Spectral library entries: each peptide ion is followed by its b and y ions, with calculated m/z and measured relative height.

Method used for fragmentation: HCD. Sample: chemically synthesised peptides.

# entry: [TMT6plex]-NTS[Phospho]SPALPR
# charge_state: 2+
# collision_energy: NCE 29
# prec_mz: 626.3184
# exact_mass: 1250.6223
* (175.12 23%) "y1"
* (272.17 87%) "y2"
* (344.21 24%) "b1"
* (385.26 13%) "y3"
* (445.26 12%) "b2"
* (456.29 5%) "y4"
* (553.35 60%) "y5"
* (612.26 6%) "b3"
* (640.38 100%) "y6"
* (699.29 7%) "b4"
* (807.38 5%) "y7"
* (867.38 8%) "b6"
* (980.47 35%) "b7"
$$$$

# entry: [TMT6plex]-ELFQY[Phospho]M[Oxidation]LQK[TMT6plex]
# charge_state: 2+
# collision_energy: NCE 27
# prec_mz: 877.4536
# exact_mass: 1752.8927
* (359.21 77%) "b1"
* (376.28 100%) "y1"
* (472.30 80%) "b2"
* (504.33 26%) "y2"
* (617.42 10%) "y3"
* (619.37 45%) "b3"
* (747.42 25%) "b4"
* (764.45 11%) "y4"
* (990.45 13%) "b5"
* (1007.48 19%) "y5"
* (1135.54 12%) "y6"
* (1250.57 8%) "b7"
* (1282.61 30%) "y7"
* (1378.63 25%) "b8"
* (1395.69 22%) "y8"
$$$$

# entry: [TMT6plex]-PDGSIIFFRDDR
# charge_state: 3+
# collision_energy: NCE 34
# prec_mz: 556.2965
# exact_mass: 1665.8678
* (175.12 49%) "y1"
* (290.15 100%) "y2"
* (354.67 2%) "y5++"
* (405.17 5%) "y3"
* (428.21 2%) "y6++"
* (442.25 15%) "b2"
* (484.75 1%) "y7++"
* (499.27 2%) "b3"
* (541.29 1%) "y8++"
* (586.30 18%) "b4"
* (613.32 22%) "y10++"
* (631.86 4%) "b9++"
* (670.83 1%) "y11++"
* (689.37 69%) "b10++"
* (699.39 20%) "b5"
* (746.89 24%) "b11++"
* (812.47 7%) "b6"
* (959.54 2%) "b7"
$$$$

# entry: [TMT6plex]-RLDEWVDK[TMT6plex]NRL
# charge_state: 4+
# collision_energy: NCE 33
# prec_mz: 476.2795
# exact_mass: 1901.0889
* (132.10 1%) "y1"
* (193.64 5%) "b1++"
* (250.18 1%) "b2++"
* (307.69 100%) "b3++"
* (372.22 14%) "b4++"
* (380.26 28%) "y4++"
* (386.27 1%) "b1"
* (402.25 3%) "y3"
* (430.25 1%) "y8+++"
* (437.77 17%) "y5++"
* (465.26 11%) "b5++"
* (487.30 27%) "y6++"
* (500.96 6%) "b8+++"
* (514.79 4%) "b6++"
* (538.97 7%) "b9+++"
* (572.30 20%) "b7++"
* (580.34 15%) "y7++"
* (644.86 21%) "y8++"
* (702.38 1%) "y9++"
$$$$

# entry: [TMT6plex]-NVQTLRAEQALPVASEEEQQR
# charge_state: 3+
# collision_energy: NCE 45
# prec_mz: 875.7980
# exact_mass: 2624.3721
* (175.12 92%) "y1"
* (303.18 17%) "y2"
* (344.21 64%) "b1"
* (431.24 39%) "y3"
* (443.28 45%) "b2"
* (471.29 14%) "b6++"
* (506.81 2%) "b7++"
* (560.28 33%) "y4"
* (571.34 100%) "b3"
* (635.36 66%) "b9++"
* (670.88 79%) "b10++"
* (672.39 65%) "b4"
* (689.32 31%) "y5"
* (727.42 53%) "b11++"
* (775.95 13%) "b12++"
* (785.47 28%) "b5"
* (818.36 9%) "y6"
* (825.48 11%) "b13++"
* (861.00 6%) "b14++"
* (905.40 24%) "y7"
* (941.57 4%) "b6"
* (976.43 47%) "y8"
* (1075.50 19%) "y9"
* (1141.65 13%) "b8"
* (1172.55 82%) "y10"
* (1269.71 20%) "b9"
* (1285.64 9%) "y11"
* (1340.75 10%) "b10"
* (1356.68 8%) "y12"
* (1453.83 7%) "b11"
* (1484.73 3%) "y13"
$$$$

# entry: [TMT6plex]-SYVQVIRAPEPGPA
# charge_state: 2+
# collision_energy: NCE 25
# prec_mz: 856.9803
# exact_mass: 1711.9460
* (187.11 11%) "y2"
* (317.20 11%) "b1"
* (341.18 47%) "y4"
* (480.27 14%) "b2"
* (567.28 8%) "y6"
* (573.85 14%) "b8++"
* (579.33 21%) "b3"
* (686.89 100%) "b10++"
* (707.39 14%) "b4"
* (735.42 11%) "b11++"
* (763.93 17%) "b12++"
* (794.42 15%) "y8"
* (806.46 12%) "b5"
* (907.50 17%) "y9"
* (919.55 13%) "b6"
* (1006.57 12%) "y10"
* (1075.65 9%) "b7"
* (1134.63 14%) "y11"
* (1146.68 8%) "b8"
* (1233.69 10%) "y12"
* (1372.78 22%) "b10"
* (1396.76 11%) "y13"
$$$$

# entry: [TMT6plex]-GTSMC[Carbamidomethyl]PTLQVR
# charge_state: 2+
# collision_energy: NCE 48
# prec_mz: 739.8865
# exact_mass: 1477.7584
* (175.12 100%) "y1"
* (274.19 18%) "y2"
* (287.19 34%) "b1"
* (388.24 34%) "b2"
* (402.25 9%) "y3"
* (475.27 97%) "b3"
* (515.33 10%) "y4"
* (606.31 82%) "b4"
* (616.38 3%) "y5"
* (713.43 12%) "y6"
* (766.34 53%) "b5"
* (863.40 2%) "b6"
* (873.46 4%) "y7"
* (964.44 7%) "b7"
* (1004.50 3%) "y8"
* (1091.53 2%) "y9"
$$$$

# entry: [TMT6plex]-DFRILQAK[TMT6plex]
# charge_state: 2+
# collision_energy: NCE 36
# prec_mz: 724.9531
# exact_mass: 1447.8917
* (345.20 5%) "b1"
* (376.28 7%) "y1"
* (447.31 5%) "y2"
* (479.32 2%) "y6++"
* (492.27 1%) "b2"
* (552.86 100%) "y7++"
* (575.37 4%) "y3"
* (648.37 3%) "b3"
* (688.46 6%) "y4"
* (801.54 6%) "y5"
* (874.53 1%) "b5"
* (1002.59 2%) "b6"
* (1073.63 2%) "b7"
* (1104.71 4%) "y7"
$$$$

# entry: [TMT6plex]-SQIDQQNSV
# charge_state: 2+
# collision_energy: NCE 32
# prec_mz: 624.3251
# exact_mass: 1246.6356
* (118.09 5%) "y1"
* (205.12 26%) "y2"
* (317.20 4%) "b1"
* (319.16 9%) "y3"
* (445.26 48%) "b2"
* (447.22 2%) "y4"
* (558.34 79%) "b3"
* (673.37 100%) "b4"
* (801.43 70%) "b5"
* (929.49 52%) "b6"
* (1043.53 17%) "b7"
* (1130.56 1%) "b8"
$$$$

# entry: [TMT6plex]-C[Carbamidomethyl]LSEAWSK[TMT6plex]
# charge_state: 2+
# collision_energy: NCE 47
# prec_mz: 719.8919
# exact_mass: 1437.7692
* (376.28 26%) "y1"
* (390.20 100%) "b1"
* (463.31 32%) "y2"
* (503.28 30%) "b2"
* (590.32 33%) "b3"
* (649.39 11%) "y3"
* (719.36 43%) "b4"
* (790.40 16%) "b5"
* (936.50 2%) "y6"
$$$$

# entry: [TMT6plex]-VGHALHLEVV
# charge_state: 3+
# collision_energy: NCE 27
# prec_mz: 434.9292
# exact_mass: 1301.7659
* (118.09 12%) "y1"
* (217.15 9%) "y2"
* (262.16 4%) "b3++"
* (297.68 2%) "b4++"
* (354.22 2%) "b5++"
* (386.26 2%) "b2"
* (422.75 51%) "b6++"
* (479.30 24%) "b7++"
* (523.32 2%) "b3"
* (543.82 100%) "b8++"
* (593.35 17%) "b9++"
* (594.36 5%) "b4"
* (707.44 12%) "b5"
* (844.50 1%) "b6"
$$$$

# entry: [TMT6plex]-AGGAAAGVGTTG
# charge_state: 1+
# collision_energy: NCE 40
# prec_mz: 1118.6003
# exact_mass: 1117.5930
* (177.09 4%) "y2"
* (301.21 33%) "b1"
* (358.23 22%) "b2"
* (415.25 62%) "b3"
* (486.29 100%) "b4"
* (557.32 71%) "b5"
* (628.36 37%) "b6"
* (685.38 39%) "b7"
* (784.45 5%) "b8"
* (841.47 4%) "b9"
$$$$

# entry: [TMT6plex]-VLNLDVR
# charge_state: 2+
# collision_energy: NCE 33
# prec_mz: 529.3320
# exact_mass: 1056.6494
* (175.12 8%) "y1"
* (274.19 100%) "y2"
* (329.24 8%) "b1"
* (442.32 4%) "b2"
* (556.37 5%) "b3"
* (669.45 3%) "b4"
* (729.43 3%) "y6"
* (784.48 69%) "b5"
* (883.55 2%) "b6"
$$$$